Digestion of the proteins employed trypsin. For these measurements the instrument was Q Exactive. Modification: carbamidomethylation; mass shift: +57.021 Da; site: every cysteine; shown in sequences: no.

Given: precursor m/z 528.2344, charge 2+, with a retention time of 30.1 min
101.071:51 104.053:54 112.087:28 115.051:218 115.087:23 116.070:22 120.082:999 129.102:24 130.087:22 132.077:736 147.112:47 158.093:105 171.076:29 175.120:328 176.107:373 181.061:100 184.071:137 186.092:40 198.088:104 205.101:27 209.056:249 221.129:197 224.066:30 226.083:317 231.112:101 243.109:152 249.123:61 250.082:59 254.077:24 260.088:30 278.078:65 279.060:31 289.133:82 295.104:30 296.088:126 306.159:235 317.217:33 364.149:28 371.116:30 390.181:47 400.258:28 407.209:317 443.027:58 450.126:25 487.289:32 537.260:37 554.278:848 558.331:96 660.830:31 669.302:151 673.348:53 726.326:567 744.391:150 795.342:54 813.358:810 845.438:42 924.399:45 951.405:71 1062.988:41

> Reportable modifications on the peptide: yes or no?
Nope.

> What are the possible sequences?
NQSGDFTMR (99%)

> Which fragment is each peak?
120.082 is imm(F) | 554.278 is y4 | 813.358 is y7 | 726.326 is y6 | 175.120 is y1 | 226.083 is b2-NH3 | 407.209 is y3 | 306.159 is y2 | 221.129 is FT-CO internal | 243.109 is b2 | 669.302 is y5 | 158.093 is y1-NH3 | 231.112 is FT-H2O internal | 289.133 is y2-NH3 | 249.123 is FT internal | 104.053 is imm(M) | 795.342 is y7-H2O | 101.071 is imm(Q) | 390.181 is y3-NH3 | 924.399 is y8-NH3 | 260.088 is SGD internal | 112.087 is imm(R-NH3) | 364.149 is DFT internal

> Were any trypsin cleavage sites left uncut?
Count: 0.

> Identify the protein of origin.
Ig-like domain-containing protein (HMPREF9195_01375, A0AA87TGB8, Treponema medium), residues 162 to 170; the same sequence is also encoded elsewhere (other genes: 1).